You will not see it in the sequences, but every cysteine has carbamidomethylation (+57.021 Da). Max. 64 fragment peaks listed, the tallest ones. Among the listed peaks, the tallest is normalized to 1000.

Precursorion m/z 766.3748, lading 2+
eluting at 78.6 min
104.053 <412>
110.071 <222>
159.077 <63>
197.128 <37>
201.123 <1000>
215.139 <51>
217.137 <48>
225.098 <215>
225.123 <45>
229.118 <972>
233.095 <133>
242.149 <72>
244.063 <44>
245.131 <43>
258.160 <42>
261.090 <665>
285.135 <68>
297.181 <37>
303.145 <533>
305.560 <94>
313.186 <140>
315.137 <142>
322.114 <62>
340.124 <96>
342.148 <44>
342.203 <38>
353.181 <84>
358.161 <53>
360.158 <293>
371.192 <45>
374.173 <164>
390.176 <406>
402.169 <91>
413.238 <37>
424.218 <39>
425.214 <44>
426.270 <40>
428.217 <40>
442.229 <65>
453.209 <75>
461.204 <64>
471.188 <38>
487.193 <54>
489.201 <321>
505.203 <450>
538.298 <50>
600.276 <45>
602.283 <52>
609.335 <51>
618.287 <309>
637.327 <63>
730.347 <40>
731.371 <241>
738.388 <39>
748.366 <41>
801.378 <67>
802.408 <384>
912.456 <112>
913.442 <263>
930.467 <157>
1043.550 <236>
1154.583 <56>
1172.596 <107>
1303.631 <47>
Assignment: DLMELQALIDSHF
Confidence in the match: 0.99
Mods: none | Calculated monoisotopic mass: 1530.7388 Da | Precursor error: -2.5 ppm | Explained intensity: 89% | Backbone bonds with an ion: 10 of 12 | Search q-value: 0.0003 | Specificity: one end was not made by the enzyme | Order not fixed by the main ion series: D1-L2, H12-F13
Assignments: 201.123 a2 | 229.118 b2 | 261.090 int(ME) | 303.145 y2 | 505.203 y4 | 104.053 Imm-M | 390.176 y3 | 802.408 y7 | 489.201 b4 | 618.287 y5 | 360.158 b3 | 913.442 y8-NH3 | 731.371 y6 | 1043.550 y9 | 110.071 Imm-H | 225.098 int(SH) | 374.173 int(LME) | 930.467 y8 | 313.186 int(LQA) | 233.095 int(ME-CO) | 912.456 y8-H2O | 1172.596 y10 | 340.124 int(DSH) | 353.181 int(ELQ-H2O) | 453.209 int(IDSH) | 242.149 int(LQ) | 285.135 y2-H2O | 801.378 b7 | 442.229 int(ELQA) | 461.204 a4 | 322.114 int(DSH-H2O) | 1154.583 y10-H2O | 487.193 y4-H2O | 602.283 b5 | 217.137 int(LM-CO) | 1303.631 y11 | 600.276 y5-H2O | 371.192 int(ELQ) | 342.148 b3-H2O | 245.131 int(LM) | 730.347 b6 | 426.270 int(LQAL) | 342.203 int(LID) | 471.188 b4-H2O | 413.238 int(ALID)

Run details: The sample was prepared from Mus musculus. Male mice were fed a heavy-lysine SILAC diet for 3-week pulses at different ages (weaning to 7 weeks, with or without a 3-week light chase; 12–15 weeks; 42–45 weeks). The study measured new protein incorporation into cartilage, bone, skin and plasma to follow proteome turnover during skeletal growth and ageing. The sample was digested using trypsin. The data were collected using HCD fragmentation.